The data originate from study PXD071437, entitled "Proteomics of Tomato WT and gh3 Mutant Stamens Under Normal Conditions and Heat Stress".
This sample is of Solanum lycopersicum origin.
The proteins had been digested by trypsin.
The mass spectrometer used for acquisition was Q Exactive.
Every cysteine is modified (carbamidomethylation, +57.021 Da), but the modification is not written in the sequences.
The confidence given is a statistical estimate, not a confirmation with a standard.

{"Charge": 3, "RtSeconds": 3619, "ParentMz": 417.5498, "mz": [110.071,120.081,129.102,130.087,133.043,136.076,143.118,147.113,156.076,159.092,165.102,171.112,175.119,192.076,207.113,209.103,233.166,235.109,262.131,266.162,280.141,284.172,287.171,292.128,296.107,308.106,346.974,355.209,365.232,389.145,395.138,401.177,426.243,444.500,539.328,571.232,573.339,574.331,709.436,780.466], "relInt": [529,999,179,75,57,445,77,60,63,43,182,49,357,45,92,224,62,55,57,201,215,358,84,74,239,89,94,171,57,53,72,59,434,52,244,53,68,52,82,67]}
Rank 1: FCYAGLIAAHK
Posterior probability: 99%
Alternatives: n/a
Modified residues: only the fixed ones; Elemental formula: C58H87N15O14S; Mass error: -0.2 ppm; Intensity explained: 75%; Backbone bonds with an ion: 8 of 10; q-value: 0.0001; Organism: Solanum lycopersicum; Observed mass: 1249.628 Da; Order taken from the database: F1-C2, G5-L6
Interpreted peaks: 147.113 is y1+, 284.172 is y2+, 355.209 is y3+, 426.243 is y4+, 539.328 is y5+, 709.436 is y7+, 780.466 is y8+, 308.106 is b2+, 129.102 is y1-H2O+, 130.087 is y1-NH3+, 266.162 is y2-H2O+, 143.118 is int GL-CO, 171.112 is int GL, 207.113 is int YA-CO, 209.103 is int AH, 235.109 is int YA, 280.141 is int AAH, 292.128 is int YAG, 395.138 is int CYA, 110.071 is Imm-H, 120.081 is Imm-F, 133.043 is Imm-C(cam), 136.076 is Imm-Y